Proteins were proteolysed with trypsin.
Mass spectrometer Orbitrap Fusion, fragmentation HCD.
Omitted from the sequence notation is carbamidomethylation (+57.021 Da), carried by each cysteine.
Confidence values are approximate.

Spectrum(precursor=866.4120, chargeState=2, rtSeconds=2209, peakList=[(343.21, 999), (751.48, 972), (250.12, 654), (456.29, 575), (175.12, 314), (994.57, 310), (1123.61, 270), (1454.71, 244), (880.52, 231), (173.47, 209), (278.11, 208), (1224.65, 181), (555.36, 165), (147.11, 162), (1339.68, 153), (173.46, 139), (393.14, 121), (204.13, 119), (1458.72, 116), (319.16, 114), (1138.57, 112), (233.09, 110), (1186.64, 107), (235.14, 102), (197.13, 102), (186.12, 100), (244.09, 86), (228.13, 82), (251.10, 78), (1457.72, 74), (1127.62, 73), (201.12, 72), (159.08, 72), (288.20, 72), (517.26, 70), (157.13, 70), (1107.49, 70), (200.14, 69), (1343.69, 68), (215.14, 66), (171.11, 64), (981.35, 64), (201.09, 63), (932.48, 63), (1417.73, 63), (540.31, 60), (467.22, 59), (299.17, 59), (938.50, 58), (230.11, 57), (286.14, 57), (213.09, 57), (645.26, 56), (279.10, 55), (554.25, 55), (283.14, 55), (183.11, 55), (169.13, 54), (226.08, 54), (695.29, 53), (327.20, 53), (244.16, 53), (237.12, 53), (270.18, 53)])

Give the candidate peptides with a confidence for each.
NYDDTENEPVVLPAR
Est. probability: 99%

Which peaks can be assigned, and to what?
internal-PV-28	169.13
y1	175.12
internal-PV	197.13
internal-EN-18	226.08
internal-EN	244.09
a2	250.12
internal-YD-28	251.10
b2	278.11
internal-YD	279.10
y3	343.21
b3	393.14
y4	456.29
y5	555.36
y7	751.48
y8	880.52
b8	981.35
y9	994.57
y10	1123.61
y11	1224.65
y12	1339.68
y13	1454.71

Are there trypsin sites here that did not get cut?
Missed cleavages: none.

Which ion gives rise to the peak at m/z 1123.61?
mz=1123.61; ion=y10; description=the last 10 residues (ENEPVVLPAR), charge 1+

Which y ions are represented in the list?
y1, y3, y4, y5, y7, y8, y9, y10, y11, y12 and y13.